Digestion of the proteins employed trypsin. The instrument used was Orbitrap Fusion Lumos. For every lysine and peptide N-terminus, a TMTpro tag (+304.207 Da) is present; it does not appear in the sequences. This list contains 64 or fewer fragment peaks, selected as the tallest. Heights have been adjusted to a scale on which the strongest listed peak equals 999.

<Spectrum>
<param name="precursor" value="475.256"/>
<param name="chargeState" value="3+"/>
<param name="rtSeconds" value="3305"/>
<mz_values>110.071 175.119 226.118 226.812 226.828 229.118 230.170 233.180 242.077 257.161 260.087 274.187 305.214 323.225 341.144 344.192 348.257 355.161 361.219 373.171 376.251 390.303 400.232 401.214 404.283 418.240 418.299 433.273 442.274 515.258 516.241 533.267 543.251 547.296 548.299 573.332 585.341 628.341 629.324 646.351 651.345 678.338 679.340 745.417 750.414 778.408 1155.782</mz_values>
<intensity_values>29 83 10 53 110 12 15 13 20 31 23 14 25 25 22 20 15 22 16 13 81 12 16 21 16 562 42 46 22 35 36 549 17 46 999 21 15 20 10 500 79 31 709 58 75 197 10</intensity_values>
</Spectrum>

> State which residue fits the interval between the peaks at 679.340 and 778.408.
Delta = 99.068; match: valine (V) (residue mass 99.068).

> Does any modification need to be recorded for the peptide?
No reportable modification.

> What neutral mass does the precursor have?
Take the m/z, subtract 1.00728, multiply what remains by 3, and you get 1422.746 Da.

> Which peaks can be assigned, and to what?
175.119: y1 +R
274.187: y2 +V
361.219: y3 +S
418.240: y4 +G
533.267: y5 +D
646.351: y6 +I
745.417: y7 +V
376.251: b1 +A
433.273: b2 +G
548.299: b3 +D
679.340: b4 +M
778.408: b5 +V
257.161: y2-NH3
344.192: y3-NH3
400.232: y4-H2O
401.214: y4-NH3
515.258: y5-H2O
516.241: y5-NH3
628.341: y6-H2O
629.324: y6-NH3
348.257: a1
651.345: a4
750.414: a5
229.118: ID internal
242.077: DGS-H2O internal
260.087: DGS internal
373.171: IDGS internal
305.214: intact tag

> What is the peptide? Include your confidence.
AGDMVIDGSVR [99%]

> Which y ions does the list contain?
y1, y2, y3, y4, y5, y6 and y7.